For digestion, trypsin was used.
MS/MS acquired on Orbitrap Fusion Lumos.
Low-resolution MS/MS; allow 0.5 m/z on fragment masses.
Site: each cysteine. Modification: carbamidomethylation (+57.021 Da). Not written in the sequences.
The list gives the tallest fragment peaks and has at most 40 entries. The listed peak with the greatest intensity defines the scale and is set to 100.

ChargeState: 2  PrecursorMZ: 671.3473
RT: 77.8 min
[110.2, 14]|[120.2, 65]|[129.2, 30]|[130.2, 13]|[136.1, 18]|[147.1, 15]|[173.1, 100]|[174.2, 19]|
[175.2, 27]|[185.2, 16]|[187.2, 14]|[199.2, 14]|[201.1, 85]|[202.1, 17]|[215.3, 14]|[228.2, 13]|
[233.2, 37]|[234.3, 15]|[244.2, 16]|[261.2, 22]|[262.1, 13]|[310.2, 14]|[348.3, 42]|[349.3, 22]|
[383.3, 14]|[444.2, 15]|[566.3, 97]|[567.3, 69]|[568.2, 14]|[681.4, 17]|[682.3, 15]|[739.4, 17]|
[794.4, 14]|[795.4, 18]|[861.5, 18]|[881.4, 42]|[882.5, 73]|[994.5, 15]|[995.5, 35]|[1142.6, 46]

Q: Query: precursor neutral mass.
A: By the relation M = (m/z − 1.00728) × 2, M is 1340.680 Da.

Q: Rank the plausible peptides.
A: TVFLSLDPYMR 99%

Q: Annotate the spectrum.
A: y1 (175.2), y4 (566.3), y5 (681.4), y6 (794.4), y7 (881.4), y8 (994.5), b2 (201.1), b3 (348.3), a2 (173.1), imm F (120.2), imm Y (136.1)

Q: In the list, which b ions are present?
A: b2 and b3.

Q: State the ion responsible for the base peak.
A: Identity of m/z 173.1: a2 - the first 2 residues (TV), charge 1+, minus CO.